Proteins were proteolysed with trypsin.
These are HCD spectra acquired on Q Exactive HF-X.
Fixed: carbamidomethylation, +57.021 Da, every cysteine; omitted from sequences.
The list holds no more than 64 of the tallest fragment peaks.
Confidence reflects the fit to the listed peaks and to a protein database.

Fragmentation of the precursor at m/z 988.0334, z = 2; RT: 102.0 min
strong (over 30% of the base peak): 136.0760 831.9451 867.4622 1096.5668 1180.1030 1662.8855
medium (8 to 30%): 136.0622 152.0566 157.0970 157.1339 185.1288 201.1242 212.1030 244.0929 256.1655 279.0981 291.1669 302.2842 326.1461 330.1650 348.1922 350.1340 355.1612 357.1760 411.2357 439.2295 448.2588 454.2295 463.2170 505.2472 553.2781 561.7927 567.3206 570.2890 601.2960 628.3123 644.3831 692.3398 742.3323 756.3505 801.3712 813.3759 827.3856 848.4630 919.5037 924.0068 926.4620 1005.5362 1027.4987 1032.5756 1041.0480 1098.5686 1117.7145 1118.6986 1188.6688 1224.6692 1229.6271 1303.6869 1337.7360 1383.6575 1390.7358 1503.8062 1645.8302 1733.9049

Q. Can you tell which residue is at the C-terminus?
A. Lysine, symbol K.

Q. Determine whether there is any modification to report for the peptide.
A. Modified: yes (deamidation on N8).

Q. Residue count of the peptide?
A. The peptide has 20 residues.

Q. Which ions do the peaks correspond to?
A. [(448.2588, "y4"), (644.3831, "y6"), (848.4630, "y8"), (919.5037, "y9"), (1032.5756, "y10"), (1188.6688, "y12"), (1303.6869, "y13"), (1390.7358, "y14"), (1503.8062, "y15"), (157.0970, "b2"), (355.1612, "b4-H2O"), (454.2295, "b5-H2O"), (567.3206, "b6-H2O"), (827.3856, "b9-NH3"), (926.4620, "b10-NH3")]

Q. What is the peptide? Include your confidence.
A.
* GVESVLSN(deam)GVLAGFPVLGMK (98%)

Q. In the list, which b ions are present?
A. b2.

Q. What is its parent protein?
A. Elongation factor G, mitochondrial (PEFG, D8LFY4), residues 622 to 641.

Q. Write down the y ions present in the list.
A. y4, y6, y8, y9, y10, y12, y13, y14 and y15.